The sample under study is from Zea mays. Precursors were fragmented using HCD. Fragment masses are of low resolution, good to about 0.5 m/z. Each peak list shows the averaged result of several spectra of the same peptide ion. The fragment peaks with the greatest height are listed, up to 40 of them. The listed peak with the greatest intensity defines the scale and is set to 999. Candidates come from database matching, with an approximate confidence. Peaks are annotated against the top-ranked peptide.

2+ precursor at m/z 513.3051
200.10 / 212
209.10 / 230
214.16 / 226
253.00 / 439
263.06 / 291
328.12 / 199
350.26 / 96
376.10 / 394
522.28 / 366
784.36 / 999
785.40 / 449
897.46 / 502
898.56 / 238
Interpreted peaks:
| m/z | ion |
|---|---|
| 522.28 | y(4) |
| 784.36 | y(6) +FD |
| 897.46 | y(7) +I |
| 253.00 | b(4)^2+ |
| 214.16 | a(2) |
| 785.40 | y(6) iso1 |
| 898.56 | y(7) iso1 |
Peptide: KIFDVLYK
Confidence in the match: probable, 90%
Runners-up: n/a
Modifications: none
Molecular formula: C51H80N10O12
Share of listed intensity explained: 69%
Bonds covered: 3 of 7
Order taken from the database: F3-D4, V5-K8